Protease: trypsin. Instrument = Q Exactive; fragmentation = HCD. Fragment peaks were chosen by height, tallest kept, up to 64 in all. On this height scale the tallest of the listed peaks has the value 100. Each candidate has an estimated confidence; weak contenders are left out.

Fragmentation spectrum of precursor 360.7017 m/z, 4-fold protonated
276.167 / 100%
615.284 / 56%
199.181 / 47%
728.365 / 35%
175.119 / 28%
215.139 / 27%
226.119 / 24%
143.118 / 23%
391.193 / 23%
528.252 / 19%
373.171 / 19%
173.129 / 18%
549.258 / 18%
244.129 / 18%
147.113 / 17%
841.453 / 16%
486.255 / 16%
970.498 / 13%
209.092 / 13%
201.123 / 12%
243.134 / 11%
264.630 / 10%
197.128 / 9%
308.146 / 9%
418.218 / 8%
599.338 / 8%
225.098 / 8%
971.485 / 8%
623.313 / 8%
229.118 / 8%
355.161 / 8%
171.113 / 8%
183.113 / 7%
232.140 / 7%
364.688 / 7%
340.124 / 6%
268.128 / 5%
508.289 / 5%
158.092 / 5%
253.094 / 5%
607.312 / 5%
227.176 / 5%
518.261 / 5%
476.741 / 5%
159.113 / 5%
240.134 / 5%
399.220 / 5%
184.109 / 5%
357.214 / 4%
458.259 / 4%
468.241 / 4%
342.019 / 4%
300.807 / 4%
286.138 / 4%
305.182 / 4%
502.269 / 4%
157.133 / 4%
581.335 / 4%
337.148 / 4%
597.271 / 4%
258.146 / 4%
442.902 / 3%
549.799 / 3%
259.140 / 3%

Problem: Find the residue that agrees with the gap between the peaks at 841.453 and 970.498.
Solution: The observed gap, 129.045, agrees with the residue mass of glutamate (E), 129.043.

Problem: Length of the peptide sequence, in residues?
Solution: It has 12 residues.

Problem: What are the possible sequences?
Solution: LIDKEIISHDTR [0.99]

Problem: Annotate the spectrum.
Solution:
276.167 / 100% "y(2)"
615.284 / 56% "y(5)"
199.181 / 47% "a(2)"
728.365 / 35% "y(6)"
175.119 / 28% "y(1)"
215.139 / 27% "internal-EI-CO"
226.119 / 24% "none"
143.118 / 23% "none"
391.193 / 23% "y(3)"
528.252 / 19% "y(4)"
373.171 / 19% "internal-DKE"
173.129 / 18% "internal-IS-CO"
549.258 / 18% "none"
244.129 / 18% "internal-DK"
147.113 / 17% "none"
841.453 / 16% "y(7)"
486.255 / 16% "internal-IDKE"
970.498 / 13% "y(8)"
209.092 / 13% "none"
201.123 / 12% "internal-IS"
243.134 / 11% "internal-EI"
264.630 / 10% "y(4)(2+)"
197.128 / 9% "none"
308.146 / 9% "y(5)(2+)"
418.218 / 8% "none"
599.338 / 8% "b(5)"
225.098 / 8% "internal-SH"
971.485 / 8% "none"
623.313 / 8% "none"
229.118 / 8% "internal-ID"
355.161 / 8% "internal-DKE-H2O"
171.113 / 8% "none"
183.113 / 7% "internal-IS-H2O"
232.140 / 7% "none"
364.688 / 7% "y(6)(2+)"
340.124 / 6% "internal-SHD"
268.128 / 5% "none"
508.289 / 5% "none"
158.092 / 5% "y(1)-NH3"
253.094 / 5% "internal-HD"
607.312 / 5% "y(10)(2+)"
227.176 / 5% "b(2)"
518.261 / 5% "none"
476.741 / 5% "y(8)-H2O(2+)"
159.113 / 5% "none"
240.134 / 5% "internal-KE-H2O"
399.220 / 5% "none"
184.109 / 5% "none"
357.214 / 4% "internal-IDK"
458.259 / 4% "none"
468.241 / 4% "none"
342.019 / 4% "none"
300.807 / 4% "none"
286.138 / 4% "none"
305.182 / 4% "none"
502.269 / 4% "none"
157.133 / 4% "none"
581.335 / 4% "b(5)-H2O"
337.148 / 4% "none"
597.271 / 4% "y(5)-H2O"
258.146 / 4% "internal-KE"
442.902 / 3% "y(11)(3+)"
549.799 / 3% "y(9)(2+)"
259.140 / 3% "y(2)-NH3"

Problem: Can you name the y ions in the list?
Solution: y1, y2, y3, y4, y5, y6, y7, y8, y9, y10 and y11.

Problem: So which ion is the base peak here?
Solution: The ion at m/z 276.167 is y(2), corresponding to the last 2 residues (TR), charge 1+.

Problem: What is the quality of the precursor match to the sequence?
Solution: Calc. m/z 360.7018, error -0.2 ppm.